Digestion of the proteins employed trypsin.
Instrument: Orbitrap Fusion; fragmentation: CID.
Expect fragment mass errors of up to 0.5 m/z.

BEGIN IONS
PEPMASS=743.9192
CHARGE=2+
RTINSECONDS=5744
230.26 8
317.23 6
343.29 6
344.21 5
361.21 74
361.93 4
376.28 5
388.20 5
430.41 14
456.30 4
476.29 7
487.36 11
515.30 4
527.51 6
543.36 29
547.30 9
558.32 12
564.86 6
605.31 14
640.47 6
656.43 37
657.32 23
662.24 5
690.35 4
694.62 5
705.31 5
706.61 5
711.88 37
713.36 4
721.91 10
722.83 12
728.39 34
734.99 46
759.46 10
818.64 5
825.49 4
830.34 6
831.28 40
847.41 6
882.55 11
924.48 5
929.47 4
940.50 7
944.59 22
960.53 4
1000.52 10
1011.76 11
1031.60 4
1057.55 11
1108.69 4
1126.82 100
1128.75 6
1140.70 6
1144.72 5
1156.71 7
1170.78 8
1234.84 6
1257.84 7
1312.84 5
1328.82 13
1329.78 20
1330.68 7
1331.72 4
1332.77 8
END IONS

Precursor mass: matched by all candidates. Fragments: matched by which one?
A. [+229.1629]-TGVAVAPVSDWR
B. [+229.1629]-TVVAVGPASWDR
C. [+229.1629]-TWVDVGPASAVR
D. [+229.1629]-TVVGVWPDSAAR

A, which is [+229.1629]-TGVAVAPVSDWR. How many b and y ions match? 18 for A, 7 for B, 4 for C and 6 for D.

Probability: 90%
Peaks accounted for: 343.29 y2-H2O, 361.21 y2, 388.20 b2, 476.29 y3, 487.36 b3, 558.32 b4, 662.24 y5, 728.39 b6, 734.99 parent-H2O++, 759.46 y6, 825.49 b7, 830.34 y7, 924.48 b8, 929.47 y8, 1000.52 y9, 1011.76 b9, 1108.69 b10-H2O, 1126.82 b10, 1156.71 y11, 1312.84 b11